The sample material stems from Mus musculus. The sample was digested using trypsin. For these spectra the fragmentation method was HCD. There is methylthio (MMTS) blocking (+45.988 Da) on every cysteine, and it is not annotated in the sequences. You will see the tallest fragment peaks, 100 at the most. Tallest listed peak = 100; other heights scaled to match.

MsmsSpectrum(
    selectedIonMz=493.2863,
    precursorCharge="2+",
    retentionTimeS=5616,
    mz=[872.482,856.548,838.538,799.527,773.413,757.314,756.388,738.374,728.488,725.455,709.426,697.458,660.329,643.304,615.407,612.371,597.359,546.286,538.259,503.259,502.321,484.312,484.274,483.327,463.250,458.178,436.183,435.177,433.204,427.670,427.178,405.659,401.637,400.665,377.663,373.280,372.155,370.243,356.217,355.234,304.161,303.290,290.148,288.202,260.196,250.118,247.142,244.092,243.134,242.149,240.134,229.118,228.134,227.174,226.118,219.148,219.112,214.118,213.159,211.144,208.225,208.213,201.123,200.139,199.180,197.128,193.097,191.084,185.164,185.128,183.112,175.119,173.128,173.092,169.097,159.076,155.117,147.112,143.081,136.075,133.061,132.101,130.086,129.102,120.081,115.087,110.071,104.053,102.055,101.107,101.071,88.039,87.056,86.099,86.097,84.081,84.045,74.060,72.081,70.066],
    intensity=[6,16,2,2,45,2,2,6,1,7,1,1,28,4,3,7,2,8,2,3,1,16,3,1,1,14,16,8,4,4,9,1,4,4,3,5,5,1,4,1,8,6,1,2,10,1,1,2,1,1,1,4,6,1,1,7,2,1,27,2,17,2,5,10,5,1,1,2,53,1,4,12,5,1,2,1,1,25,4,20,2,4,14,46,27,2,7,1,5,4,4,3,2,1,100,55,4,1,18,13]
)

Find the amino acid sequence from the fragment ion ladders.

Given a precursor m/z of 493.2863 and a charge of 2+, the neutral mass equals 984.558 Da.

The y ladder begins at 19.018 (water plus a proton) and is read from the C-terminus:
y1 175.119: +156.101 = R
y2 304.161: +129.042 = E
y3 433.204: +129.043 = E
y4 546.286: +113.082 = L/I
y5 660.329: +114.043 = N
y6 773.413: +113.084 = L/I
y7 872.482: +99.069 = V
Spacing between the final y ion and MH+: 113.08 = L/I

Match: LVINLEER, calculated mass 984.560 Da. Telling L from I takes more than these masses.

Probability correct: 99%
Assigned peaks: 175.119 y1; 304.161 y2; 433.204 y3; 546.286 y4; 660.329 y5; 773.413 y6; 872.482 y7; 213.159 b2; 643.304 y5-17; 756.388 y6-17; 185.164 a2; 72.081 immonium V; 84.045 immonium E-18; 86.097 immonium L/I; 87.056 immonium N; 102.055 immonium E
Looks chimeric with: KGALLELLK [z=2] - 147.112 y1; 260.196 y2; 370.243 b4; 373.280 y3; 483.327 b5; 502.321 y4; 612.371 b6; 615.407 y5; 725.455 b7; 728.488 y6; 799.527 y7; 838.538 b8; 856.548 y8